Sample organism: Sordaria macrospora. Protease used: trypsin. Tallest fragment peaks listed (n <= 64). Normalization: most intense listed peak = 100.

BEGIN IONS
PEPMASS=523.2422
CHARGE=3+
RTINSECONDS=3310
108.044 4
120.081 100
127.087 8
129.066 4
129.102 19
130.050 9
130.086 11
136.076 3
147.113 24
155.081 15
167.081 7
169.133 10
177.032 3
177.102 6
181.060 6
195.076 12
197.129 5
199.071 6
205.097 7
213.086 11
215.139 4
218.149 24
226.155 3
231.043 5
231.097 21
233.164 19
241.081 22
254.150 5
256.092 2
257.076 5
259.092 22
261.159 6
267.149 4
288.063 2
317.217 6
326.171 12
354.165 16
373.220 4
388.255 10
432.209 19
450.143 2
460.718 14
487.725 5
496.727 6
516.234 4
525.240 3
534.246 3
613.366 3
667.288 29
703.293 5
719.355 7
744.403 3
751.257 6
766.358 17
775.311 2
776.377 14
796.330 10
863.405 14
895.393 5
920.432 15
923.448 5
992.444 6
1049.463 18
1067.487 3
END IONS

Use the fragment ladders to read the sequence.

Neutral precursor mass: 1566.705 Da, from m/z 523.2422 at charge 3+.

In the y series, reading runs from the C-terminus and begins at water plus a proton (19.018):
y1 147.113: +128.095 = K
y2 218.149: +71.036 = A
y3 317.217: +99.068 = V
y4 388.255: +71.038 = A
y5 796.330: +408.075 = C(+305.07)
y6 895.393: +99.063 = V
y7 992.444: +97.051 = P
y8 1049.463: +57.019 = G
From: last y ion; to: whole peptide (MH+); difference: 518.25 = a stretch of undetermined residues

So far the sequence reads {518.25}GPVC[+305.0682]AVAK, with masses in place of the unread parts.

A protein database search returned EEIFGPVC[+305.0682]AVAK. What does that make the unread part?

The gap of 518.25 is EEIF, calculated 518.238.
Calculated mass 1566.706 Da; observed 1566.705 Da.

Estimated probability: 90%
Peak labels: 120.081 -> F immonium, 127.087 -> int(GP-CO), 129.102 -> y1-H2O, 130.086 -> y1-NH3, 147.113 -> y1, 155.081 -> int(GP), 169.133 -> int(PV-CO), 177.102 -> int(FG-CO), 197.129 -> int(PV), 205.097 -> int(FG), 218.149 -> y2, 231.097 -> a2, 233.164 -> int(IF-CO), 241.081 -> b2-H2O, 254.150 -> int(GPV), 259.092 -> b2, 261.159 -> int(IF), 317.217 -> y3, 354.165 -> b3-H2O, 388.255 -> y4, 496.727 -> y7++, 525.240 -> y8++, 775.311 -> int(PVC[+305.0682]AV), 796.330 -> y5, 895.393 -> y6, 992.444 -> y7, 1049.463 -> y8